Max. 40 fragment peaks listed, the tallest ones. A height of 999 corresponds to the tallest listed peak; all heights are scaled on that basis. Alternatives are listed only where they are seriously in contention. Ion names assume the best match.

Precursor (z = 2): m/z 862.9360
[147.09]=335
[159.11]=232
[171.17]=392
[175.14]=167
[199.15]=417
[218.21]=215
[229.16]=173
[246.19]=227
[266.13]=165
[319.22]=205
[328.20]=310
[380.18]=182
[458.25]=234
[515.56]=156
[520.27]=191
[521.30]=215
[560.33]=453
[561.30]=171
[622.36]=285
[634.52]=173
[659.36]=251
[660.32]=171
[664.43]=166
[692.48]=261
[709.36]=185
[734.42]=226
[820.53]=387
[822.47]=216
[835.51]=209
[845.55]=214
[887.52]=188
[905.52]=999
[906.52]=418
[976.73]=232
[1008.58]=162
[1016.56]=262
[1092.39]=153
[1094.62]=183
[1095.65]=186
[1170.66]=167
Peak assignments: y1 (147.09) | imm. W (159.11) | a2 (171.17) | b2 (199.15) | y2 (218.21) | y3 (319.22) | b3 (328.20) | y5 (521.30) | y6 (622.36) | a6 (664.43) | b6 (692.48) | b7 (820.53) | y8-H2O (887.52) | y8 (905.52) | y8 13C (906.52) | y9-NH3 (1016.56) | y10 (1170.66)
Peptide call: VVELNHQPWTSDTAK
Reliability: 0.99
Precursor mass error: +2.6 ppm; Share of listed intensity explained: 54%; Bond coverage: 10 of 14; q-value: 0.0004; Taxon: Trypanosoma brucei; Neutral mass: 1723.857 Da; Residues the ladder does not order: L4-N5, P8-W9, S11-D12

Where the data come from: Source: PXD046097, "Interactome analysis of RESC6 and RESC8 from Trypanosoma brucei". The origin of the sample is Trypanosoma brucei. Digestion protease: trypsin. Mass spectrometer: Orbitrap Fusion Lumos. Fragmentation method: HCD. MS2 resolution: low (0.5 m/z tolerance).